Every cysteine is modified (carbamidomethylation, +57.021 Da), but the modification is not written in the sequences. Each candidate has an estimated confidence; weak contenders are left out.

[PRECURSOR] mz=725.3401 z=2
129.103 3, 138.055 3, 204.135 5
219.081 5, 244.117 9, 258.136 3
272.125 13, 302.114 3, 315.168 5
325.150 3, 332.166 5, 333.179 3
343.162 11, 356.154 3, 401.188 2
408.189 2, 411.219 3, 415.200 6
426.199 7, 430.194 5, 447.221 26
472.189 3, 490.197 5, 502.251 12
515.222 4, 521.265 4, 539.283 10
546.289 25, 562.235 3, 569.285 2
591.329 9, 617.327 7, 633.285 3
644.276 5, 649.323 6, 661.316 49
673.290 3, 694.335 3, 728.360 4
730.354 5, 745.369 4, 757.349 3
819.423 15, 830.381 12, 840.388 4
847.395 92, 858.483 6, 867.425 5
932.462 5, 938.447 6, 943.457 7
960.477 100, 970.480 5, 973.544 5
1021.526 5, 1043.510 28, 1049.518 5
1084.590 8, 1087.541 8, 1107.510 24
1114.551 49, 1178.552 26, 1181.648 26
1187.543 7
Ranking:
* DGVAM[Oxidation]LWDVNEGK, secure, 99%
Modifications: oxidation on M5 | Calculated monoisotopic mass: 1448.6606 Da | Precursor error: +3.5 ppm | Intensity explained: 71% | Taxon: Toxoplasma gondii | Precursor neutral mass: 1448.666 Da
Labelled peaks: 204.14 [y2], 333.18 [y3], 447.22 [y4], 546.29 [y5], 661.32 [y6], 847.40 [y7], 960.48 [y8], 1107.51 [y9], 1178.55 [y10], 272.13 [b3], 343.16 [b4], 490.20 [b5], 129.10 [y1-H2O], 315.17 [y3-H2O], 430.19 [y4-NH3], 415.20 [y7-H2O++], 943.46 [y8-NH3], 1043.51 [y9-CH4SO], 1114.55 [y10-CH4SO], 325.15 [b4-H2O], 426.20 [b5-CH4SO], 472.19 [b5-H2O], 539.28 [b6-CH4SO], 840.39 [b8-CH4SO], 219.08 [internal AM[Oxidation]], 302.11 [internal WD], 332.17 [internal AM[Oxidation]L], 515.22 [internal WDVN], 562.24 [internal M[Oxidation]LWD]

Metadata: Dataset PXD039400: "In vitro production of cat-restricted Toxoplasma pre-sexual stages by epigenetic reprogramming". Species listed for the study: Homo sapiens and Toxoplasma gondii RH. Proteins were cut into peptides with trypsin. Mass spectrometer used: Q Exactive HF.